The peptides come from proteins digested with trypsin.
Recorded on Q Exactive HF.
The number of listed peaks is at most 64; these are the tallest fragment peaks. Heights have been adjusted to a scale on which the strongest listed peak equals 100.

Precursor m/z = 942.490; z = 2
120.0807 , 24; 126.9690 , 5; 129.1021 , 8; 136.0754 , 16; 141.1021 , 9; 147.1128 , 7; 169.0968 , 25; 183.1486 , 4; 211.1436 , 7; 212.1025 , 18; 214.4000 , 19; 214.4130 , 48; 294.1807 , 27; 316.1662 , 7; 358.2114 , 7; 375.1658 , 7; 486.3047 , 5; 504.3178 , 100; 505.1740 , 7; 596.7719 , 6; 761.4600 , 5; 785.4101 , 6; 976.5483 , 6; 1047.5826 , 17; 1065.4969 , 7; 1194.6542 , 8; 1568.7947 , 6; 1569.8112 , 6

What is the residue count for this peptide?
Residues: 17.

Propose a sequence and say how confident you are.
APFPNYFASQSAVPLFK
Confidence in the match: 0.99
Other possibilities: nothing close

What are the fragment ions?
m/z 147.1128: y1
m/z 294.1807: y2
m/z 504.3178: y4
m/z 761.4600: y7
m/z 976.5483: y9
m/z 1047.5826: y10
m/z 1194.6542: y11
m/z 1568.7947: y14
m/z 169.0968: b2
m/z 316.1662: b3
m/z 129.1021: y1-18
m/z 486.3047: y4-18
m/z 141.1021: a2
m/z 183.1486: internal PL-28
m/z 211.1436: internal PL
m/z 212.1025: internal PN
m/z 358.2114: internal PLF
m/z 375.1658: internal PNY
m/z 120.0807: imm. F
m/z 136.0754: imm. Y
m/z 1569.8112: y14 M+1